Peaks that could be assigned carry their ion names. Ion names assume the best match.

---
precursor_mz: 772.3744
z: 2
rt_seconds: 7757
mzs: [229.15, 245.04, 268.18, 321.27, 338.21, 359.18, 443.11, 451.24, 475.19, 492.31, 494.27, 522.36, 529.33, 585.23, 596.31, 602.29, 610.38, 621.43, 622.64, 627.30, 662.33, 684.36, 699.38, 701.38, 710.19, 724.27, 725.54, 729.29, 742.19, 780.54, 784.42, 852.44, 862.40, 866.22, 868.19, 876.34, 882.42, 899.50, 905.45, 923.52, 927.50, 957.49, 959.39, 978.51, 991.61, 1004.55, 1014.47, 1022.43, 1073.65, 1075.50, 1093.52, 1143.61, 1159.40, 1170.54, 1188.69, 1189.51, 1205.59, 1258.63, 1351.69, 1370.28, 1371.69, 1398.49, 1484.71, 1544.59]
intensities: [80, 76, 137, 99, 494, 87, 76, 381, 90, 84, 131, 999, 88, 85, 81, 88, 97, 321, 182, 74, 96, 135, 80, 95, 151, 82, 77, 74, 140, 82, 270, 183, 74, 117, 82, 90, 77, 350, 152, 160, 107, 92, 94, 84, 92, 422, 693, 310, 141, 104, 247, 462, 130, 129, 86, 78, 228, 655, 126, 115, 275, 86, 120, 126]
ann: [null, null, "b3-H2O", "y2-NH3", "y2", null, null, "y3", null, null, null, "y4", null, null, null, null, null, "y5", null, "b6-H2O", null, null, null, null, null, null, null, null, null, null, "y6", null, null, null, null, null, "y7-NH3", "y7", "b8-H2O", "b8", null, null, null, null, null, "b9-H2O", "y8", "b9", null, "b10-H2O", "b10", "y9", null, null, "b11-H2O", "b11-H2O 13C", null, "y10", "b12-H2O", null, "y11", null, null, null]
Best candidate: ATLDEDDYVALYR
Estimated probability: 99%
Modified residues: none | Chemical formula: C68H102N16O25 | Theoretical neutral mass: 1542.7202 Da | Bond coverage: 10 of 12 | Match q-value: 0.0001 | Protein match: 1,2-Dihydroxy-3-keto-5-methylthiopentene dioxygenase, putative (CGC20_20405, A0A3S7X8L3) | Location: 224-236 | Species: Leishmania donovani | Neutral mass: 1542.734 Da

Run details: Species sampled: Leishmania donovani. Sample conditions: strain: HU3; material: promastigote cells; time: mid-logarithmic growth phase; medium: RPMI with 10% fetal bovine serum and hemin. Proteins were cut into peptides with trypsin. These spectra were measured on LTQ Orbitrap Velos. Fragment masses are of low resolution, good to about 0.5 m/z.